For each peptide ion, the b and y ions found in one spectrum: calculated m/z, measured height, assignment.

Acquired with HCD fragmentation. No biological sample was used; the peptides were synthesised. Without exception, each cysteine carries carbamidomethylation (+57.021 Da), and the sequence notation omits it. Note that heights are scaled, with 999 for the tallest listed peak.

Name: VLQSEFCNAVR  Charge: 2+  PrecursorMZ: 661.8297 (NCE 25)
175.12 (rel. int. 170) <y1+>
213.16 (rel. int. 430) <b2+>
274.19 (rel. int. 90) <y2+>
341.22 (rel. int. 320) <b3+>
345.22 (rel. int. 80) <y3+>
383.69 (rel. int. 40) <y6++>
428.25 (rel. int. 60) <b4+>
459.27 (rel. int. 140) <y4+>
491.72 (rel. int. 10) <y8++>
555.75 (rel. int. 609) <y9++>
557.29 (rel. int. 70) <b5+>
612.30 (rel. int. 210) <y10++>
619.30 (rel. int. 310) <y5+>
704.36 (rel. int. 20) <b6+>
766.37 (rel. int. 539) <y6+>
895.41 (rel. int. 260) <y7+>
982.44 (rel. int. 999) <y8+>
1049.47 (rel. int. 20) <b9+>
1110.50 (rel. int. 480) <y9+>
1148.54 (rel. int. 10) <b10+>
1223.58 (rel. int. 20) <y10+>

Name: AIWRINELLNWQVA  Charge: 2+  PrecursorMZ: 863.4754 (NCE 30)
159.09 (rel. int. 999) <immonium W>
185.13 (rel. int. 60) <b2+>
189.12 (rel. int. 160) <y2+>
317.18 (rel. int. 110) <y3+>
442.24 (rel. int. 70) <b7++>
498.78 (rel. int. 120) <b8++>
503.26 (rel. int. 50) <y4+>
527.31 (rel. int. 120) <b4+>
555.33 (rel. int. 80) <b9++>
612.35 (rel. int. 100) <b10++>
640.39 (rel. int. 90) <b5+>
705.39 (rel. int. 400) <b11++>
754.44 (rel. int. 120) <b6+>
769.42 (rel. int. 50) <b12++>
818.95 (rel. int. 70) <b13++>
883.48 (rel. int. 450) <b7+>
996.56 (rel. int. 559) <b8+>
1109.65 (rel. int. 699) <b9+>
1223.69 (rel. int. 999) <b10+>
1409.77 (rel. int. 260) <b11+>
1537.83 (rel. int. 80) <b12+>

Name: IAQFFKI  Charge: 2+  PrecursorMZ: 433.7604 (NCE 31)
132.10 (rel. int. 250) <y1+>
185.13 (rel. int. 470) <b2+>
260.20 (rel. int. 999) <y2+>
313.19 (rel. int. 190) <b3+>
407.27 (rel. int. 490) <y3+>
460.26 (rel. int. 40) <b4+>
554.33 (rel. int. 410) <y4+>
682.39 (rel. int. 260) <y5+>
735.42 (rel. int. 50) <b6+>
753.43 (rel. int. 919) <y6+>

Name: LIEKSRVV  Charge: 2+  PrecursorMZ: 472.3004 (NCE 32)
227.18 (rel. int. 150) <b2+>
294.70 (rel. int. 30) <y5++>
356.22 (rel. int. 10) <b3+>
359.22 (rel. int. 80) <y6++>
364.23 (rel. int. 30) <b6++>
373.26 (rel. int. 20) <y3+>
413.76 (rel. int. 20) <b7++>
415.76 (rel. int. 200) <y7++>
460.29 (rel. int. 190) <y4+>
588.38 (rel. int. 310) <y5+>
717.43 (rel. int. 999) <y6+>
830.51 (rel. int. 120) <y7+>

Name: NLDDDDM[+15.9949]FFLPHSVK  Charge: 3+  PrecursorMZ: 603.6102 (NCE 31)
147.11 (rel. int. 150) <y1+>
228.13 (rel. int. 170) <b2+>
246.18 (rel. int. 30) <y2+>
284.17 (rel. int. 70) <y5++>
333.21 (rel. int. 170) <y3+>
340.71 (rel. int. 30) <y6++>
343.16 (rel. int. 10) <b3+>
470.27 (rel. int. 100) <y4+>
487.78 (rel. int. 20) <y8++>
561.29 (rel. int. 40) <y9++>
567.32 (rel. int. 999) <y5+>
573.22 (rel. int. 10) <b5+>
618.81 (rel. int. 50) <y10++>
676.32 (rel. int. 30) <y11++>
680.41 (rel. int. 300) <y6+>
688.24 (rel. int. 20) <b6+>
733.83 (rel. int. 50) <y12++>
791.35 (rel. int. 60) <y13++>
827.48 (rel. int. 280) <y7+>
835.28 (rel. int. 40) <b7+>
974.55 (rel. int. 170) <y8+>
1121.58 (rel. int. 30) <y9+>
1129.41 (rel. int. 10) <b9+>

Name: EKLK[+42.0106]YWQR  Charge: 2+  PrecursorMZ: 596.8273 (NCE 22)
175.12 (rel. int. 190) <y1+>
258.14 (rel. int. 120) <b2+>
303.18 (rel. int. 140) <y2+>
371.23 (rel. int. 280) <b3+>
468.26 (rel. int. 140) <y6++>
489.26 (rel. int. 330) <y3+>
532.31 (rel. int. 450) <y7++>
541.33 (rel. int. 240) <b4+>
652.32 (rel. int. 829) <y4+>
704.40 (rel. int. 100) <b5+>
822.43 (rel. int. 639) <y5+>
890.48 (rel. int. 60) <b6+>
935.51 (rel. int. 999) <y6+>
1018.54 (rel. int. 90) <b7+>

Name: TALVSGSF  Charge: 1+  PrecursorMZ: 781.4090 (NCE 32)
166.09 (rel. int. 60) <y1+>
173.09 (rel. int. 420) <b2+>
253.12 (rel. int. 120) <y2+>
286.18 (rel. int. 999) <b3+>
310.14 (rel. int. 50) <y3+>
385.24 (rel. int. 120) <b4+>
397.17 (rel. int. 90) <y4+>
472.28 (rel. int. 40) <b5+>
496.24 (rel. int. 80) <y5+>
529.30 (rel. int. 20) <b6+>

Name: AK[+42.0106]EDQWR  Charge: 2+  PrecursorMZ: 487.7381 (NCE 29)
175.12 (rel. int. 70) <y1+>
242.15 (rel. int. 300) <b2+>
361.20 (rel. int. 60) <y2+>
371.19 (rel. int. 40) <b3+>
452.22 (rel. int. 200) <y6++>
489.26 (rel. int. 170) <y3+>
604.28 (rel. int. 280) <y4+>
733.33 (rel. int. 999) <y5+>
903.43 (rel. int. 40) <y6+>

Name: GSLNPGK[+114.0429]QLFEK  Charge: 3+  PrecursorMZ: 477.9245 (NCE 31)
145.06 (rel. int. 70) <b2+>
147.11 (rel. int. 110) <y1+>
258.14 (rel. int. 80) <b3+>
276.16 (rel. int. 70) <y2+>
372.19 (rel. int. 40) <b4+>
423.22 (rel. int. 130) <y3+>
453.76 (rel. int. 30) <y6++>
482.27 (rel. int. 40) <y7++>
526.26 (rel. int. 20) <b6+>
530.79 (rel. int. 999) <y8++>
536.31 (rel. int. 90) <y4+>
578.81 (rel. int. 30) <b10++>
587.81 (rel. int. 100) <y9++>
644.36 (rel. int. 10) <y10++>
664.37 (rel. int. 100) <y5+>
768.40 (rel. int. 10) <b7+>
906.50 (rel. int. 30) <y6+>
963.53 (rel. int. 60) <y7+>
1060.58 (rel. int. 80) <y8+>

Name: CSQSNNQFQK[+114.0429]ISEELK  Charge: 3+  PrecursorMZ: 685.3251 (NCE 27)
147.11 (rel. int. 330) <y1+>
248.07 (rel. int. 370) <b2+>
260.20 (rel. int. 350) <y2+>
376.13 (rel. int. 220) <b3+>
389.24 (rel. int. 140) <y3+>
463.16 (rel. int. 100) <b4+>
480.77 (rel. int. 180) <y7++>
518.28 (rel. int. 200) <y4+>
544.80 (rel. int. 110) <y8++>
577.20 (rel. int. 70) <b5+>
605.31 (rel. int. 999) <y5+>
618.34 (rel. int. 250) <y9++>
668.79 (rel. int. 90) <b10++>
682.36 (rel. int. 90) <y10++>
691.25 (rel. int. 90) <b6+>
718.40 (rel. int. 869) <y6+>
739.39 (rel. int. 160) <y11++>
796.41 (rel. int. 160) <y12++>
819.30 (rel. int. 180) <b7+>
839.92 (rel. int. 559) <y13++>
897.89 (rel. int. 60) <b14++>
903.95 (rel. int. 220) <y14++>
947.47 (rel. int. 260) <y15++>
960.54 (rel. int. 629) <y7+>
1088.59 (rel. int. 390) <y8+>
1094.43 (rel. int. 100) <b9+>
1235.66 (rel. int. 340) <y9+>

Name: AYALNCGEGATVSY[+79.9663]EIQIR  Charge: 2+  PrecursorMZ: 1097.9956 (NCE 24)
175.12 (rel. int. 170) <y1+>
288.20 (rel. int. 110) <y2+>
306.14 (rel. int. 320) <b3+>
416.26 (rel. int. 160) <y3+>
419.23 (rel. int. 130) <b4+>
533.27 (rel. int. 120) <b5+>
693.30 (rel. int. 160) <b6+>
831.86 (rel. int. 140) <y14++>
888.88 (rel. int. 440) <y15++>
901.42 (rel. int. 150) <y6+>
945.43 (rel. int. 420) <y16++>
980.95 (rel. int. 400) <y17++>
988.45 (rel. int. 999) <y7+>
1087.52 (rel. int. 490) <y8+>
1188.57 (rel. int. 599) <y9+>
1207.54 (rel. int. 160) <b12+>
1316.62 (rel. int. 679) <y11+>
1502.69 (rel. int. 400) <y13+>
1776.76 (rel. int. 110) <y15+>

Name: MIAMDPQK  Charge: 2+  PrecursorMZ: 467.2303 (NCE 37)
147.11 (rel. int. 110) <y1+>
244.13 (rel. int. 40) <y4++>
245.13 (rel. int. 130) <b2+>
275.17 (rel. int. 80) <y2+>
316.17 (rel. int. 30) <b3+>
372.22 (rel. int. 999) <y3+>
487.25 (rel. int. 100) <y4+>
618.29 (rel. int. 60) <y5+>
689.33 (rel. int. 330) <y6+>
802.41 (rel. int. 60) <y7+>

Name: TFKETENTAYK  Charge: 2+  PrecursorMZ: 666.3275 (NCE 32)
147.11 (rel. int. 260) <y1+>
249.12 (rel. int. 140) <b2+>
310.18 (rel. int. 330) <y2+>
377.22 (rel. int. 50) <b3+>
381.21 (rel. int. 130) <y3+>
476.22 (rel. int. 60) <b8++>
482.26 (rel. int. 90) <y4+>
506.26 (rel. int. 210) <b4+>
542.27 (rel. int. 889) <y9++>
596.30 (rel. int. 140) <y5+>
607.31 (rel. int. 50) <b5+>
615.80 (rel. int. 140) <y10++>
725.35 (rel. int. 170) <y6+>
736.35 (rel. int. 50) <b6+>
826.39 (rel. int. 709) <y7+>
850.39 (rel. int. 40) <b7+>
955.44 (rel. int. 999) <y8+>
1022.48 (rel. int. 60) <b9+>
1083.53 (rel. int. 629) <y9+>
1185.54 (rel. int. 20) <b10+>

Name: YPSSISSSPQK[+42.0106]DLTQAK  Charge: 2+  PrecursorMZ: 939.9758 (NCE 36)
147.11 (rel. int. 80) <y1+>
218.15 (rel. int. 270) <y2+>
261.12 (rel. int. 470) <b2+>
346.21 (rel. int. 150) <y3+>
348.16 (rel. int. 250) <b3+>
435.19 (rel. int. 210) <b4+>
447.26 (rel. int. 430) <y4+>
535.80 (rel. int. 150) <y9++>
560.34 (rel. int. 400) <y5+>
635.30 (rel. int. 70) <b6+>
675.37 (rel. int. 410) <y6+>
809.37 (rel. int. 40) <b8+>
845.47 (rel. int. 330) <y7+>
858.44 (rel. int. 40) <y16++>
1070.58 (rel. int. 999) <y9+>
1157.62 (rel. int. 300) <y10+>
1244.65 (rel. int. 340) <y11+>
1319.61 (rel. int. 60) <b12+>
1331.68 (rel. int. 699) <y12+>
1444.76 (rel. int. 130) <y13+>
1618.83 (rel. int. 120) <y15+>